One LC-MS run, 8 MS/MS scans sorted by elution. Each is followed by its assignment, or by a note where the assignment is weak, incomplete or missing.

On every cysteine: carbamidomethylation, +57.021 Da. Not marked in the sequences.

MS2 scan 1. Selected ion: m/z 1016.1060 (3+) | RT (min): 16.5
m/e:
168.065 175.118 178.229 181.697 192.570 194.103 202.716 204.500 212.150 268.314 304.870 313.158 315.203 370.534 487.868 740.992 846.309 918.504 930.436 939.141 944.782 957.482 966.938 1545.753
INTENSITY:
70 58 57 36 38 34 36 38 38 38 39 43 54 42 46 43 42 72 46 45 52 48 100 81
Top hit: none found

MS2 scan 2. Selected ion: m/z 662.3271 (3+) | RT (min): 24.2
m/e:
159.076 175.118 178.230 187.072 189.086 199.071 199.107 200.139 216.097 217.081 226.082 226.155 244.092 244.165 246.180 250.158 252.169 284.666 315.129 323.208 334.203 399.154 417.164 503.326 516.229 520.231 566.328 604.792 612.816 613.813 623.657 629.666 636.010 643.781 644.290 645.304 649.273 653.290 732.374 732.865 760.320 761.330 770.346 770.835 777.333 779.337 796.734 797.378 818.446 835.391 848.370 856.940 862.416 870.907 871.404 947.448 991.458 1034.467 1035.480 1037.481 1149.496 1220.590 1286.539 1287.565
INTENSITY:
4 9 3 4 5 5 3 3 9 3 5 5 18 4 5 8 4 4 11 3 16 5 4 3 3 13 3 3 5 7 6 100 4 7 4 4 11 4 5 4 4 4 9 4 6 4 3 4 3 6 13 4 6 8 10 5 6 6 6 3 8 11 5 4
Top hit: GASLRAGGGSFGGGSLYGGGGSR
Match confidence: unlikely
Runners-up: PTSPNNLVNTVQEGETER (unlikely)
Another sequence also explains some of the peaks.
Matched peaks for the first candidate: 175.118: y1 | 216.097: b3 | 835.391: y9-H2O | 862.416: b21++ | 797.378: b10-NH3 | 653.290: y7
Probable second peptide in the scan: NEAIQAAHDSVAQEGQCR, charge 3, m/z 661.97; its peaks: 244.092: b2 | 315.129: b3 | 520.231: y4 | 649.273: y5 | 777.333: y6 | 848.370: y7 | 1034.467: y9 | 1149.496: y10

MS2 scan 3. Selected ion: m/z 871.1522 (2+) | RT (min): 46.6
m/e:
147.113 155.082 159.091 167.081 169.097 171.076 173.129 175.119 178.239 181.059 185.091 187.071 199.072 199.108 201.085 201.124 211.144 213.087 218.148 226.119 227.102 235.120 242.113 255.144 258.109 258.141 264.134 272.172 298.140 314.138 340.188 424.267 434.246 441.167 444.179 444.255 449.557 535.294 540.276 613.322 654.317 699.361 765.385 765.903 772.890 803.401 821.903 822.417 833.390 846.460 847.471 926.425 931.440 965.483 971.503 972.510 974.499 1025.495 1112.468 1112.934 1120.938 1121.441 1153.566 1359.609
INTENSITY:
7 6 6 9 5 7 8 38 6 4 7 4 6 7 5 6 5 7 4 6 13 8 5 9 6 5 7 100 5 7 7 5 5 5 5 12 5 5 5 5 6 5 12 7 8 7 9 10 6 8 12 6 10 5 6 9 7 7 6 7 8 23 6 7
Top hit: no peptide assigned

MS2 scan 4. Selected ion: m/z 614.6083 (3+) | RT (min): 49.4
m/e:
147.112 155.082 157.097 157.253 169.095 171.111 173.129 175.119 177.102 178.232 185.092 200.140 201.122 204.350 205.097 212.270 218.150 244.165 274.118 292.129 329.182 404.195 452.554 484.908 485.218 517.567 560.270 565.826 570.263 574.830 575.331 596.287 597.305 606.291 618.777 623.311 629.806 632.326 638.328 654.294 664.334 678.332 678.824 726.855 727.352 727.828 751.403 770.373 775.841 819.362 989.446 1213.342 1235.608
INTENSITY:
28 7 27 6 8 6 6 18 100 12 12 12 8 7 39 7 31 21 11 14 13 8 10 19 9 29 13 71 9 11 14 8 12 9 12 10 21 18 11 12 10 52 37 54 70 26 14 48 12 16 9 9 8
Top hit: GFSPPHRICS[+79.9663]FEEAK
Match confidence: confident
Chemical formula: C78H117N22O26PS
Intensity explained: 58%
Bond coverage: 5 of 14
Protein match: Serine/threonine-protein phosphatase 2B catalytic subunit beta isoform (Ppp3cb, P48453)
Residues the ladder does not order: G1-F2, P4-S10, F11-E13
Matched peaks: 177.102: a2 | 727.352: y12-H3PO4++ isotope | 726.855: y12-H3PO4++ | 678.332: y11-H3PO4++ | 770.373: y13-H3PO4++ | 205.097: b2 | 218.150: y2 | 517.567: y12+++ | 147.112: y1 | 157.097: int SP-CO | 629.806: y10-H3PO4++ | 819.362: y13++ | 292.129: b3 | 329.182: y3-H2O | 200.140: y2-H2O | 185.092: int SP | 775.841: y12++ | 274.118: b3-H2O | 664.334: int PHRIC | 623.311: y5 | 201.122: y2-NH3

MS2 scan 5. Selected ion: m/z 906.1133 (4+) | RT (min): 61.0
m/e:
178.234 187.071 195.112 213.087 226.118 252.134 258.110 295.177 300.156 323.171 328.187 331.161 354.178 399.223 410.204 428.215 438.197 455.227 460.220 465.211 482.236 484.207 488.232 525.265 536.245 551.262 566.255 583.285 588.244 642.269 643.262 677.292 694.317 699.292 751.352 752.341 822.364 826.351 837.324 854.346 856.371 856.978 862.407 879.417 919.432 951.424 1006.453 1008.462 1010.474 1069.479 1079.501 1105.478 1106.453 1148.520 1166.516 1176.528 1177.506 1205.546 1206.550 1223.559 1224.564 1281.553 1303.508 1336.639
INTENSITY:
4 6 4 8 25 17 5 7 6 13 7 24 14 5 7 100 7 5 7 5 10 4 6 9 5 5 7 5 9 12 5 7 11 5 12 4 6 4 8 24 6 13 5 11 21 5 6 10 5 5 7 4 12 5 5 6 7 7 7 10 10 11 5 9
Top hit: no confident match

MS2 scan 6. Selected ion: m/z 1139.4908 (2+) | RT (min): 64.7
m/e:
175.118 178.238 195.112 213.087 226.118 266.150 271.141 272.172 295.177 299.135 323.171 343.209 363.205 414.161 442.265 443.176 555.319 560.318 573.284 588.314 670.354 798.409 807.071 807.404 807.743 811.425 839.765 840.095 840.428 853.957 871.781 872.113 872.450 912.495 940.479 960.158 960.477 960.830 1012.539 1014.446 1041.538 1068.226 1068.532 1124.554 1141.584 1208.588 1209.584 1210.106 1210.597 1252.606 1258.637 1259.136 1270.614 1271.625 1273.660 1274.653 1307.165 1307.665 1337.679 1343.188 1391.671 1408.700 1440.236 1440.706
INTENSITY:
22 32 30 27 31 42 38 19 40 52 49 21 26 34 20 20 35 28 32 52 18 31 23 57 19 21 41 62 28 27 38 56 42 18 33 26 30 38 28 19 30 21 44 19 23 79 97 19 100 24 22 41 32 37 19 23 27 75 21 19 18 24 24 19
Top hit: APPPS[+79.9663]VCFLCS[+79.9663]RGAFQAPR
Match confidence: likely
Matched peaks: 266.150: b3 | 363.205: b4 | 175.118: y1 | 343.209: y3 | 272.172: y2

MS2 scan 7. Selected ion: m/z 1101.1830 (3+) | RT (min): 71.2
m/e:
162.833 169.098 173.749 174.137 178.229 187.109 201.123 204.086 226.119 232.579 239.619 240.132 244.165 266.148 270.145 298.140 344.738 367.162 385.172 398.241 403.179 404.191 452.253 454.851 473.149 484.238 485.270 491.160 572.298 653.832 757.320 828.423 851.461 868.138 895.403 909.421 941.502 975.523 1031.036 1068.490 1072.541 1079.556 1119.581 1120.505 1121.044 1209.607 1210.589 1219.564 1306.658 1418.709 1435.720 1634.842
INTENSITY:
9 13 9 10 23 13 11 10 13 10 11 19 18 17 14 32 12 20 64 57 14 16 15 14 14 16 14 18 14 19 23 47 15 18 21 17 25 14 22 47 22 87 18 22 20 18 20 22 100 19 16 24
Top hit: none found

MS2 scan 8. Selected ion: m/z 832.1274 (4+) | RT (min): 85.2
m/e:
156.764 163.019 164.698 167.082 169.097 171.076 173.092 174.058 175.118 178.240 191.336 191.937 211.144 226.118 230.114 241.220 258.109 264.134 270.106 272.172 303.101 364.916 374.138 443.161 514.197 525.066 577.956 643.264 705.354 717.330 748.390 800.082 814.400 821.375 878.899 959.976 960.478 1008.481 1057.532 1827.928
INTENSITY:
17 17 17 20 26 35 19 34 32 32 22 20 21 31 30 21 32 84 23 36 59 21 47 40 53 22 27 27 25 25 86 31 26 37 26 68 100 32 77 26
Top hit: unknown

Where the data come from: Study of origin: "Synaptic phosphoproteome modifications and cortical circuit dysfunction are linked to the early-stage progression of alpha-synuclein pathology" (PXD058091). The biological material was derived from Mus musculus. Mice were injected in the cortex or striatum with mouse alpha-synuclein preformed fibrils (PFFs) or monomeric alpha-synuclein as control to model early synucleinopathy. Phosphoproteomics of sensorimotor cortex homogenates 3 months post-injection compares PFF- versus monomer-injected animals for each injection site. Experimental condition: strain: C57; material: sensorimotor cortex homogenate; treatment: alpha-synuclein preformed fibrils; time: 3 months post-injection; extract: phosphopeptide enrichment (PolyMAC). The digesting enzyme was trypsin. MS2 spectra: HCD, acquired on Orbitrap Fusion Lumos.